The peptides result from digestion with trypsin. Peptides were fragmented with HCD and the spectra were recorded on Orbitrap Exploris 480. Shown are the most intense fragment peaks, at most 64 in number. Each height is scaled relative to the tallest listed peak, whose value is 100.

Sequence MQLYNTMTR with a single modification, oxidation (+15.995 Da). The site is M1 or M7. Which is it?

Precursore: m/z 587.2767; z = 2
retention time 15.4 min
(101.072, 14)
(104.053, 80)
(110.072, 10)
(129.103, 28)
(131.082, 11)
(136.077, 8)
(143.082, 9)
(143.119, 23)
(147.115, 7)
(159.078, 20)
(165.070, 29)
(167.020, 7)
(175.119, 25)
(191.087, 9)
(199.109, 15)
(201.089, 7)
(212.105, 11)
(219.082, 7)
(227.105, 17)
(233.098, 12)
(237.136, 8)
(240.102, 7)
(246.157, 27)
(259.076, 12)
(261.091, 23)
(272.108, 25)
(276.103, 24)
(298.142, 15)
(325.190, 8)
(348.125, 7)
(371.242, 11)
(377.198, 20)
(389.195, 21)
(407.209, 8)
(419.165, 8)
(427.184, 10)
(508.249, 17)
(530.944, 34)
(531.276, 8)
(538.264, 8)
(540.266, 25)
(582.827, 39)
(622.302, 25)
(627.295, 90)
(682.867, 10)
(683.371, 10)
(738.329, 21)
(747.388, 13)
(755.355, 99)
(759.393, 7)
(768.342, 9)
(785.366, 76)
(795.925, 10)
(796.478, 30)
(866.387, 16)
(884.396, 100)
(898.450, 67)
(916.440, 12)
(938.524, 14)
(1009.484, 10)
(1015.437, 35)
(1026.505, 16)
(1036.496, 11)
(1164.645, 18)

Site = M1; peptide = M[+15.9949]QLYNTMTR. The evidence from y5 at 622.302, y6 at 785.366 and y7 at 898.450 fits M1 and not M7.

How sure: 0.99
Matched peaks: 104.053 -> immonium M, 785.366 -> y6, 898.450 -> y7, 175.119 -> y1, 622.302 -> y5, 276.103 -> b2, 389.195 -> y3-H2O, 1026.505 -> y8, 101.072 -> immonium Q, 259.076 -> b2-NH3, 212.105 -> b2-CH4SO, 1009.484 -> y8-NH3, 768.342 -> y6-NH3, 136.077 -> immonium Y, 407.209 -> y3, 325.190 -> b3-CH4SO
Probably co-isolated: ASMEQSYMAR, 2+, precursor 587.26. Ions: 159.078 -> b2, 246.157 -> y2, 377.198 -> y3, 419.165 -> b4, 540.266 -> y4, 627.295 -> y5, 755.355 -> y6, 884.396 -> y7, 1015.437 -> y8